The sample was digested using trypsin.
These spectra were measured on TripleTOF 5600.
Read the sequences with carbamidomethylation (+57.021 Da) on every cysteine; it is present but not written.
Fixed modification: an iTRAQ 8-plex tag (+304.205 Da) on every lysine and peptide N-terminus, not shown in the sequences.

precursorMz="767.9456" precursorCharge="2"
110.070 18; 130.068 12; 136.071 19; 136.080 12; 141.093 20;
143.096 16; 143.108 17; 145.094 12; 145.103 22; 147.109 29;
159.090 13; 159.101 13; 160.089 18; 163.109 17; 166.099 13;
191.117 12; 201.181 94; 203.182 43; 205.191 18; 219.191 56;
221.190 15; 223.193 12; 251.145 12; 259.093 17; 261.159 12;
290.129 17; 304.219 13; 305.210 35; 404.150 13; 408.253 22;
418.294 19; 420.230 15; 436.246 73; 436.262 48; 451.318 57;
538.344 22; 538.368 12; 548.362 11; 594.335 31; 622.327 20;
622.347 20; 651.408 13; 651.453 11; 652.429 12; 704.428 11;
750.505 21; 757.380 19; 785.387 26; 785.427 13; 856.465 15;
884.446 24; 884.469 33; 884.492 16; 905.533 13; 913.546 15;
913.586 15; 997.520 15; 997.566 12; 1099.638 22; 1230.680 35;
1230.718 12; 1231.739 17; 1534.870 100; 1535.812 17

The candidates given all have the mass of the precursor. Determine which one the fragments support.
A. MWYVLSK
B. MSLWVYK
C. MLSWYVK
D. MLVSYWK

It's A: MWYVLSK. Matched ions (b and y): 9 for A, 3 for B, 3 for C and 3 for D.

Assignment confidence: very high
Labelled peaks:
436.246  b1
451.318  y1
305.210  intact tag
884.469  b4
594.335  a2
785.387  b3
408.253  a1
1099.638  y6
538.344  y2
750.505  y4
622.327  b2
856.465  a4
913.546  y5
159.090  immonium W
997.566  b5